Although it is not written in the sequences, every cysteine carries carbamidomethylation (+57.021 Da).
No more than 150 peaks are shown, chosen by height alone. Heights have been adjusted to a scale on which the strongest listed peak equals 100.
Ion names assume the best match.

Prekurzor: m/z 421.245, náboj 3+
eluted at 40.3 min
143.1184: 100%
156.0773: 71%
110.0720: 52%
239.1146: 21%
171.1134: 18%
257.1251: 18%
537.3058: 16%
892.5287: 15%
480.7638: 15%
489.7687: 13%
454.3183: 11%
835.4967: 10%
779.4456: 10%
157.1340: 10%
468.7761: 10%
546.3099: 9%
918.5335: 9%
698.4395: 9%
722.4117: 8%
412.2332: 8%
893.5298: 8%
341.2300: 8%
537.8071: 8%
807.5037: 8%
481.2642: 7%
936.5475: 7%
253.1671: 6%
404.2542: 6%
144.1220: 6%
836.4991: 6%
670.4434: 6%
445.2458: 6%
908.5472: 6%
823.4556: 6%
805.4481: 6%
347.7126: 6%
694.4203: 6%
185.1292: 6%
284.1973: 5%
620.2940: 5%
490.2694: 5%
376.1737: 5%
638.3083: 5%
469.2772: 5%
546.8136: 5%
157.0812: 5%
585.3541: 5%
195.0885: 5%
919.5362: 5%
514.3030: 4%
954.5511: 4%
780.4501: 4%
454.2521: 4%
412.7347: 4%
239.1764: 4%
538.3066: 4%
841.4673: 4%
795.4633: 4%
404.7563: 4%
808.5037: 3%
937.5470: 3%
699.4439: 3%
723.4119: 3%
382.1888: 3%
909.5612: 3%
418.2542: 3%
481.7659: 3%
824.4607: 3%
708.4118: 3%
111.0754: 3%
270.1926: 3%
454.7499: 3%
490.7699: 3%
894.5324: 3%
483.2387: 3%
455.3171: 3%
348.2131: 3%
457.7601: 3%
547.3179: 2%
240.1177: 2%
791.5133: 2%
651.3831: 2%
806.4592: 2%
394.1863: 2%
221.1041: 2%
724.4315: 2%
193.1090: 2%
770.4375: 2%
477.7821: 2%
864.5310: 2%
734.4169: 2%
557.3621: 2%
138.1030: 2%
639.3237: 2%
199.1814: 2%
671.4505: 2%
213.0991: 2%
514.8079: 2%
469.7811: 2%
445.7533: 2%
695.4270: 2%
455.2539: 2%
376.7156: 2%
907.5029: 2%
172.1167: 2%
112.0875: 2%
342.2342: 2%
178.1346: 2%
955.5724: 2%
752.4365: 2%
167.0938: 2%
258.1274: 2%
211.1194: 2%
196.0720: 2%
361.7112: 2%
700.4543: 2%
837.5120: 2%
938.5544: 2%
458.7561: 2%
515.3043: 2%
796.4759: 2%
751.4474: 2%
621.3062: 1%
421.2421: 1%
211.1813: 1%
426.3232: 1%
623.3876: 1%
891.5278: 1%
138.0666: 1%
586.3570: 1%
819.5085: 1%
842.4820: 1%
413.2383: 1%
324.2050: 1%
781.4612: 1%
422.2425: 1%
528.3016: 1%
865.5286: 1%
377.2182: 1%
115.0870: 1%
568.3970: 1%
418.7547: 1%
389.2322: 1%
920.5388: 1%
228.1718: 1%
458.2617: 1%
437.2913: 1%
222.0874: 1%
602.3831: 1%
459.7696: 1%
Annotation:
immonium H 110.0720
immonium H+i 111.0754
immonium R-NH3 112.0875
y1-H2O 138.0666
a2 143.1184
a2+i 144.1220
y1 156.0773
y1+i 157.0812
int(LA-CO) 157.1340
b2 171.1134
b2+i 172.1167
int(LA) 185.1292
y2-H2O 239.1146
y2-H2O+i 240.1177
y2 257.1251
y2+i 258.1274
int(LR) 270.1926
b3 284.1973
int(ALR) 341.2300
int(ALR)+i 342.2342
y3-H2O 376.1737
int(PFH) 382.1888
y3 394.1863
precursor^3 421.2421
y7-H2O^2 445.2458
y7^2 454.2521
int(LALR) 454.3183
y7^2+i 454.7499
y7^2+2i 455.2539
int(LALR)+i 455.3171
y8-H2O^2 480.7638
y8-H2O^2+i 481.2642
y8-H2O^2+2i 481.7659
int(PFHT) 483.2387
y8^2 489.7687
y8^2+i 490.2694
y8^2+2i 490.7699
y9-H2O^2 537.3058
y9-H2O^2+i 537.8071
y9-H2O^2+2i 538.3066
y9^2 546.3099
y9^2+i 546.8136
y9^2+2i 547.3179
y5-H2O 620.2940
y5 638.3083
y7 907.5029
Proposed peptide: GLLALRPFHTH (0.99)
Modifications: none
Formula: C59H92N18O13
Calculated mass: 1260.7091 Da
From protein: Phosphoethanolamine/phosphocholine phosphatase (PHOSPHO1, Q8TCT1)
Taxon: Homo sapiens
Residues the ladder does not order: G1-L2, L5-R6, P7-F8

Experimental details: The sample originates from Homo sapiens. Fragmentation used: HCD.